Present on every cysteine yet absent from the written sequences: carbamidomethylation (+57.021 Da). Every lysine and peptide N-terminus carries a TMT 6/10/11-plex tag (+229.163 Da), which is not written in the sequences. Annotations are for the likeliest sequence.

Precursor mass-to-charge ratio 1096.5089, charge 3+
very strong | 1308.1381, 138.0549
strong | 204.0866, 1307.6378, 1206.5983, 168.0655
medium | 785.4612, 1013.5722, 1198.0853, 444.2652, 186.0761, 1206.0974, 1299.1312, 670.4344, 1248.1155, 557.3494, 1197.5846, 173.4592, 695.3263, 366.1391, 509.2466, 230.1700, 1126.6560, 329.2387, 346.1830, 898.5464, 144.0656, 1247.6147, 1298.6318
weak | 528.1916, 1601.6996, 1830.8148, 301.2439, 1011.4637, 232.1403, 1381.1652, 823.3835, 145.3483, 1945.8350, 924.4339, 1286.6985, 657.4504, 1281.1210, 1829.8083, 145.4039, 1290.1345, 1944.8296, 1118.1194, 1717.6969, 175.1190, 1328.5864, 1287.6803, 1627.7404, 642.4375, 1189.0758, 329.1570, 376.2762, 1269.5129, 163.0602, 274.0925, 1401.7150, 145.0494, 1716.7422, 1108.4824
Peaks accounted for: 175.1190 = y1 | 232.1403 = y2 | 346.1830 = y3 | 509.2466 = y4 | 695.3263 = y5 | 823.3835 = y6 | 924.4339 = y7 | 1011.4637 = y8 | 329.2387 = b1 | 444.2652 = b2 | 557.3494 = b3 | 670.4344 = b4 | 785.4612 = b5 | 898.5464 = b6 | 1013.5722 = b7 | 1126.6560 = b8 | 1286.6985 = b9 | 329.1570 = y3-NH3 | 1108.4824 = y9-NH3 | 301.2439 = a1 | 642.4375 = a4 | 138.0549 = HexNAc fragment oxonium | 144.0656 = HexNAc fragment oxonium | 168.0655 = HexNAc-2H2O oxonium | 186.0761 = HexNAc-H2O oxonium | 204.0866 = HexNAc oxonium | 366.1391 = HexHexNAc oxonium | 528.1916 = Hex2HexNAc oxonium | 1206.0974 = Y0²⁺ | 1307.6378 = Y1²⁺ | 230.1700 = tag ion | 1206.5983 = Y0²⁺ M+1 | 1308.1381 = Y1²⁺ M+1
Rank 1: VDLIDLDLCNSTQWYNGR with an N-glycan of about 876 Da, composition not settled
Chance of being right: 90%
Observed mass: 3286.505 Da

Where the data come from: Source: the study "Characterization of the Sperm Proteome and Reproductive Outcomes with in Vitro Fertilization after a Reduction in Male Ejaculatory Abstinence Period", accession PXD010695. Biological source: Homo sapiens. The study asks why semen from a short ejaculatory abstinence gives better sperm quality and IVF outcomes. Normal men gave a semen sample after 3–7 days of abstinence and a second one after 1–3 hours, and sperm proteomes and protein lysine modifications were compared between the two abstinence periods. Recorded for this sample: material: sperm from semen; clinical group: normal. Digest: trypsin. Instrument used: Orbitrap Fusion. Fragmentation used: HCD.